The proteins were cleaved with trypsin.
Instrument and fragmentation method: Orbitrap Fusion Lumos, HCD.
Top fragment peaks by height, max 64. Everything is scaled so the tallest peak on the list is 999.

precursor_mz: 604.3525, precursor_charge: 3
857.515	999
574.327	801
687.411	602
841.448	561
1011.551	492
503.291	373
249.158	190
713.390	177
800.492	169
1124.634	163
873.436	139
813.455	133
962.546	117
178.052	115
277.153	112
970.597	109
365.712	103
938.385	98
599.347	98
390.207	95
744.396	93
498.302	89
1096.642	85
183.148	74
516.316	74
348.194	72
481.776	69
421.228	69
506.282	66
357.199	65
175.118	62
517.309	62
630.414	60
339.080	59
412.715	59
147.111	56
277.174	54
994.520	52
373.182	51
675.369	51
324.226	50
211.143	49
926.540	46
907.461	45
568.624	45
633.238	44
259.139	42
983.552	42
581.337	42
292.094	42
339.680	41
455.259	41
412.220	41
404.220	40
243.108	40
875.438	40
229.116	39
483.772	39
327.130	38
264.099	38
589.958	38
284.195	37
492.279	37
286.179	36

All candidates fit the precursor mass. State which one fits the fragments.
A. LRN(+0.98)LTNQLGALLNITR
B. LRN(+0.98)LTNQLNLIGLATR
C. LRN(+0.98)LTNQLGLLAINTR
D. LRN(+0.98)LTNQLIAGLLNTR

C. Matched fragment ions of the b and y series: 13 for A, 10 for B, 17 for C and 11 for D.

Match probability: 0.95
Peak annotations:
175.118,y1
390.207,y3
503.291,y4
574.327,y5
687.411,y6
800.492,y7
857.515,y8
970.597,y9
498.302,b4
599.347,b5
713.390,b6
357.199,b6^2
841.448,b7
421.228,b7^2
1011.551,b9
506.282,b9^2
1124.634,b10
259.139,y2-17
373.182,y3-17
581.337,b5-18
348.194,b6-18^2
412.220,b7-18^2
412.715,b7-17^2
994.520,b9-17
813.455,a7
983.552,a9
1096.642,a10
229.116,internal N(+0.98)L
243.108,internal NQ
284.195,internal LGL